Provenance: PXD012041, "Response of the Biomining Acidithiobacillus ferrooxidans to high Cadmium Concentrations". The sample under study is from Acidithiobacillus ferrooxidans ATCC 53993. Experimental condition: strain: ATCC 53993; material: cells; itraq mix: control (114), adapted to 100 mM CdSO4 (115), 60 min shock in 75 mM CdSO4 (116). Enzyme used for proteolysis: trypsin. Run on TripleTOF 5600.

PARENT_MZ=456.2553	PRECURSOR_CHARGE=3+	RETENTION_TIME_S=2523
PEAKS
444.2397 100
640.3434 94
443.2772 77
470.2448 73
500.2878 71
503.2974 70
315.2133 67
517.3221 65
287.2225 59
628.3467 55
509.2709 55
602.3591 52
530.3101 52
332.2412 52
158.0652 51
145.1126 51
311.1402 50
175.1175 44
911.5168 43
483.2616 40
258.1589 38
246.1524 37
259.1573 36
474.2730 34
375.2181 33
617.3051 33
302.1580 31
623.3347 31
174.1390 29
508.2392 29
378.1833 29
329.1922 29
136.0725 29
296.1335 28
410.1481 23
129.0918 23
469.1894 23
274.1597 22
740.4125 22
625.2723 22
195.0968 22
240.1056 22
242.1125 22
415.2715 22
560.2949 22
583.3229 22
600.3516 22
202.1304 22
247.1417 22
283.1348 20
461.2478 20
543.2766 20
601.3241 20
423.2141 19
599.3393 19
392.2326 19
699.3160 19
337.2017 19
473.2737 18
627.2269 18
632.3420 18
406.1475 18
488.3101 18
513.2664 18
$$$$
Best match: (+144.10)-GLQGQVGIGHTR (confidence 99%)
Modifications: an iTRAQ 4-plex tag on the N-terminus; Formula: C55[13C]3H99N20[15N]O17; Mass error: -11.6 ppm; Explained intensity: 35%; Bonds covered: 9 of 11; Source protein: Glutamine--fructose-6-phosphate aminotransferase [isomerizing] (glmS, A0A179BGD1); Taxon: Acidithiobacillus ferrooxidans; Order taken from the database: G9-T11
Ion assignments:
174.1390  a1
175.1175  y1
202.1304  b1
258.1589  y2-H2O
287.2225  a2
296.1335  internal-GHT
315.2133  b2
415.2715  a3
443.2772  b3
470.2448  y4
483.2616  b4-NH3
500.2878  b4
583.3229  y5
600.3516  a5
623.3347  y6-NH3
628.3467  b5
640.3434  y6